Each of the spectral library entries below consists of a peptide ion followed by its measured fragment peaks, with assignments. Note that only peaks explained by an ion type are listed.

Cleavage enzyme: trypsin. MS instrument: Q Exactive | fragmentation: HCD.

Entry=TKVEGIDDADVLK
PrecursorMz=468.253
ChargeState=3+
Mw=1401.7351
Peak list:
102.055=300 imm. E
129.102=1000 y1-18
130.086=297 y1-17
147.113=574 y1
230.150=222 b2
258.145=200 b5^2
260.197=535 y2
359.269=226 y3
372.197=133 b7^2
458.264=142 b4
474.293=360 y4
497.275=242 b5-18
515.283=618 b5
545.331=635 y5
660.358=549 y6
757.370=174 y7-18
Confidence: 0.99

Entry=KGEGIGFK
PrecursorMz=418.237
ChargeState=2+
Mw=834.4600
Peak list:
84.045=53 imm. E-18
84.081=1000 imm. K-17
86.097=574 imm. L/I
101.108=26 a1
102.056=29 imm. E
120.081=549 imm. F
129.102=616 y1-18
130.086=137 y1-17
147.113=290 y1
169.097=53 b2-17
186.124=23 b2
294.180=49 y2
351.203=107 y3
357.177=15 internal GEGI
409.725=345 precursor-17^2
464.284=21 y4
521.308=54 y5
542.295=20 b6
689.354=23 b7
707.373=235 y7
Confidence: 0.99